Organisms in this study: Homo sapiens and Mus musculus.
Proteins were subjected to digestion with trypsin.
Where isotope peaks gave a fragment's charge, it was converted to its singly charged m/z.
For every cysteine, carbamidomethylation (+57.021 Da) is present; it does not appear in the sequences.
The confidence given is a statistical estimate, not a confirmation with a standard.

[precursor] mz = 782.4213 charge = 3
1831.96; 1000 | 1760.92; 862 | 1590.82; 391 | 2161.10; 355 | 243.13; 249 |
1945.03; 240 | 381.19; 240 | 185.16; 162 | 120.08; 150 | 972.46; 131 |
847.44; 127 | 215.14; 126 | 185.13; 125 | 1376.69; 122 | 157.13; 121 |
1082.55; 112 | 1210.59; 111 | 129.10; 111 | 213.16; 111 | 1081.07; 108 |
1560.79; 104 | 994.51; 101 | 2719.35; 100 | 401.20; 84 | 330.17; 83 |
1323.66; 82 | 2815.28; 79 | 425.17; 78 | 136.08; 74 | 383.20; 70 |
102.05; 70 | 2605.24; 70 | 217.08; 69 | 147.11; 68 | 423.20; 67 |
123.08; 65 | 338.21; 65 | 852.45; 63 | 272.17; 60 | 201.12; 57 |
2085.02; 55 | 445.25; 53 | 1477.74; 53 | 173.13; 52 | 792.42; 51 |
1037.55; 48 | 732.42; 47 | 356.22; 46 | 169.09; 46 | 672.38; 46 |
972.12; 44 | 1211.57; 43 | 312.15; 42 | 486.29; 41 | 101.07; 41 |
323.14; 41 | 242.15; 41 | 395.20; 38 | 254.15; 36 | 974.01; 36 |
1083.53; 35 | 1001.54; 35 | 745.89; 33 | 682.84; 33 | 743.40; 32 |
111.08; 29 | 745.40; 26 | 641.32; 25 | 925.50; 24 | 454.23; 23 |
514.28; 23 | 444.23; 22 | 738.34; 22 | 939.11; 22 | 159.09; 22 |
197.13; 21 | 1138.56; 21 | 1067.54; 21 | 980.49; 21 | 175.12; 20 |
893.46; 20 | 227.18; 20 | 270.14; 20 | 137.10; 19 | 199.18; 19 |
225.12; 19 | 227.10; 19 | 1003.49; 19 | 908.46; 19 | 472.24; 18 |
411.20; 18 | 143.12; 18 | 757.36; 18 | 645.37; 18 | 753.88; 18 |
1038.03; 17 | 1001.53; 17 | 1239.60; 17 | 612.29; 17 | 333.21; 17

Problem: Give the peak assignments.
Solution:
- 175.12: y1 +R
- 672.38: y5
- 1001.54: y8 +TLD
- 1376.69: y11 +PYD
- 745.40: y12^2+ +L
- 1590.82: y13 +T
- 852.45: y14^2+ +I
- 1760.92: y15 +G
- 1831.96: y16 +A
- 1945.03: y17 +I
- 1037.55: y18^2+ +E
- 2161.10: y19 +S
- 1081.07: y19^2+
- 185.13: b2 +AL
- 401.20: b4 +SE
- 514.28: b5 +I
- 254.15: b3-H2O
- 383.20: b4-H2O
- 157.13: a2
- 486.29: a5
- 173.13: int LS-CO
- 197.13: int IT-H2O
- 201.12: int LS
- 215.14: int IT
- 217.08: int SE
- 225.12: int EI-H2O
- 242.15: int IAG
- 243.13: int EI
- 312.15: int LSE-H2O
- 330.17: int LSE
- 101.07: immonium Q
- 102.05: immonium E
- 136.08: immonium Y

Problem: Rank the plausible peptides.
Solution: ALSEIAGITLPYDTLDQVRNR
Chance of being right: 0.99

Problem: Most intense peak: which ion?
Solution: The peak at m/z 1831.96 is y16: the last 16 residues (AGITLPYDTLDQVRNR), charge 1+.

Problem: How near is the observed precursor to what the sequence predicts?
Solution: Error in ppm: +1.4 (calculated m/z 782.4202).